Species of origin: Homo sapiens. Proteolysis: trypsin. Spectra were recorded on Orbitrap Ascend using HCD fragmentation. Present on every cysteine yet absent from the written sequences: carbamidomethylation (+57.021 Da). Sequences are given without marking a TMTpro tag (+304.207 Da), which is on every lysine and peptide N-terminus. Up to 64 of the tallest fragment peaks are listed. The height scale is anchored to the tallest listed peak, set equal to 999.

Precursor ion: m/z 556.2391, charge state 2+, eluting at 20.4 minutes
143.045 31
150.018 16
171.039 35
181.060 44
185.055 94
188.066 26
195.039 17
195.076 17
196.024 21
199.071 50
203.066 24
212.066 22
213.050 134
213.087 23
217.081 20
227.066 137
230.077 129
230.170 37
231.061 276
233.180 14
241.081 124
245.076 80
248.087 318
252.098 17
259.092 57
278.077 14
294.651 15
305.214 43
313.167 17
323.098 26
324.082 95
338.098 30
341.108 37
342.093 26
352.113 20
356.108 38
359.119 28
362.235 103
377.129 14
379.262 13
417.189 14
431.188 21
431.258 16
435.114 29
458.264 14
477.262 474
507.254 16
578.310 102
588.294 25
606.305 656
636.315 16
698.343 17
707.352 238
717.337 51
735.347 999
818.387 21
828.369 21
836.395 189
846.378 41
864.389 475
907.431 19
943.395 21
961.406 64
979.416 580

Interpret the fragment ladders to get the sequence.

The precursor ion at m/z 556.2391 carries charge 2+, so its neutral mass is 1110.464 Da.

Start at 1.007 (a proton) and follow the b series from the N-terminus:
b1 362.235: +361.228 = G with the terminal +304.21
b2 477.262: +115.027 = D
b3 606.305: +129.043 = E
b4 735.347: +129.042 = E
b5 864.389: +129.042 = E
b6 979.416: +115.027 = D
Remainder from the last b ion to MH+ minus water: 114.04 = N

GDEEEDN, calculated mass 1110.464 Da, is the peptide that was matched.

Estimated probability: 99%
Explained peaks:
217.08 → internal-DE-28
227.07 → internal-DE-18
230.08 → y_2-18
231.06 → y_2-17
241.08 → internal-EE-18
245.08 → internal-DE
248.09 → y_2
259.09 → internal-EE
305.21 → whole tag
359.12 → y_3-18
362.24 → b_1
377.13 → y_3
477.26 → b_2
578.31 → a_3
588.29 → b_3-18
606.31 → b_3
707.35 → a_4
717.34 → b_4-18
735.35 → b_4
836.40 → a_5
846.38 → b_5-18
864.39 → b_5
961.41 → b_6-18
979.42 → b_6